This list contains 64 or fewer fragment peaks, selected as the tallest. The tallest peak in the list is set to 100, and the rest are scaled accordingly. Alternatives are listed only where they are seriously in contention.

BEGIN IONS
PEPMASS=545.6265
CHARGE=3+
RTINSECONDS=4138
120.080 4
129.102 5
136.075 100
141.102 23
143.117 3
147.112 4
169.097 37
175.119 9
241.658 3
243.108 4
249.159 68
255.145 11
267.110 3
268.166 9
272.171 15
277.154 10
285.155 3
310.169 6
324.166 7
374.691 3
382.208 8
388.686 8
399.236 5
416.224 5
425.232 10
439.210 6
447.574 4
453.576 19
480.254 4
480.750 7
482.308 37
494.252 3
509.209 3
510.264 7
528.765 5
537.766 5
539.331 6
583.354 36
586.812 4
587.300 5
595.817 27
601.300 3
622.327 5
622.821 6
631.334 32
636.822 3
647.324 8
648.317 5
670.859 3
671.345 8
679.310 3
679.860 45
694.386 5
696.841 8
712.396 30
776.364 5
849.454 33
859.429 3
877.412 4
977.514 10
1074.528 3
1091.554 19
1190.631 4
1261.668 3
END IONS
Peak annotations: 175.119 (y1), 272.171 (y2), 482.308 (y4), 241.658 (y4^2), 583.354 (y5), 712.396 (y6), 849.454 (y7), 425.232 (y7^2), 977.514 (y8), 1091.554 (y9), 1190.631 (y10), 595.817 (y10^2), 1261.668 (y11), 631.334 (y11^2), 679.860 (y12^2), 453.576 (y12^3), 277.154 (b2), 255.145 (y2-NH3), 694.386 (y6-H2O), 416.224 (y7-H2O^2), 480.254 (y8-H2O^2), 480.750 (y8-NH3^2), 1074.528 (y9-NH3), 537.766 (y9-NH3^2), 586.812 (y10-H2O^2), 587.300 (y10-NH3^2), 622.327 (y11-H2O^2), 622.821 (y11-NH3^2), 670.859 (y12-H2O^2), 671.345 (y12-NH3^2), 249.159 (a2), 141.102 (int. PA-CO), 169.097 (int. PA), 243.108 (int. NQ), 267.110 (int. HE), 268.166 (int. PAV), 285.155 (int. AVN), 382.208 (int. PAVN), 509.209 (int. NQHE), 510.264 (int. PAVNQ), 647.324 (int. PAVNQH), 136.075 (Y immonium)
Interpretation: LYPAVNQHETPLPR
Probability: 99%
Modifications: none; Chemical formula: C74H115N21O21; Monoisotopic mass: 1633.8576 Da; Mass error: +0.0 ppm; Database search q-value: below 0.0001; Protein match: Ran-binding protein 10 (Ranbp10, Q6VN19); Protein positions: 42-55; Taxon: Mus musculus; Measured neutral mass: 1633.858 Da; Residues whose order the peaks leave open: L1-Y2, P11-L12

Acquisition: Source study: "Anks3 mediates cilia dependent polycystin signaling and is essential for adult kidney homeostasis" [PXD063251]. The sample comes from Mus musculus. Experimental condition: strain: Pkd1 flox/flox; Pax8rtTA; TetOCre; material: primary kidney cell culture; extract: anti-Anks3 immunoprecipitate, 75 kDa gel band. Proteolytic enzyme: trypsin. Instrument: Q Exactive Plus.